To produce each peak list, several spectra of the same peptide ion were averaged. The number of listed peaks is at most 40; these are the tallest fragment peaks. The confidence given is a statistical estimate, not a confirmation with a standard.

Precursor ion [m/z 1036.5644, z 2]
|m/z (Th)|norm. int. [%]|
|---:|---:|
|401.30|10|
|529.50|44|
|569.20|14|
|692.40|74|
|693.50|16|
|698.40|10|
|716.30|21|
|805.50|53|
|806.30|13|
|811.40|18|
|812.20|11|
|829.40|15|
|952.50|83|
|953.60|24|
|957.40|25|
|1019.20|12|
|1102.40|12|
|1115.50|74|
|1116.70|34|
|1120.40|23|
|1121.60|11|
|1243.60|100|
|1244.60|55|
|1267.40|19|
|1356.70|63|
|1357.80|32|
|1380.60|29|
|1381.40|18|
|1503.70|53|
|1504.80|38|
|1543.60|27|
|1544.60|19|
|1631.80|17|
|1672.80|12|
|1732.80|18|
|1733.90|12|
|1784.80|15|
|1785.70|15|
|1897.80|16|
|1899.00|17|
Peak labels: 401.30 y3 +ILR | 692.40 y5 +YQ | 805.50 y6 +L | 952.50 y7 +F | 1115.50 y8 +Y | 1243.60 y9 +Q | 1356.70 y10 +I | 1503.70 y11 +F | 1631.80 y12 +Q | 1732.80 y13 +T | 569.20 b5 | 716.30 b6 +F | 829.40 b7 +I | 957.40 b8 +Q | 1120.40 b9 +Y | 1267.40 b10 +F | 1380.60 b11 +L | 1543.60 b12 +Y | 1784.80 b14 +QI | 1897.80 b15 +L | 698.40 b6-H2O | 811.40 b7-H2O | 1102.40 b9-H2O | 693.50 y5 M+1 | 953.60 y7 M+1 | 1116.70 y8 M+1 | 1121.60 b9 M+1 | 1244.60 y9 M+1 | 1357.80 y10 M+1 | 1381.40 b11 M+1 | 1504.80 y11 M+1 | 1544.60 b12 M+1 | 1733.90 y13 M+1 | 1785.70 b14 M+1 | 1899.00 b15 M+1
Top candidate: PLETQFIQYFLYQILR, near certain, 99%
Mods: none | Formula: C101H150N22O25 | Monoisotopic mass: 2071.1142 Da | Explained intensity: 92%

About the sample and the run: The sample material stems from Schizosaccharomyces pombe. Fragmentation was done with CID. Fragments were measured at unit resolution, so match them within 0.5 m/z.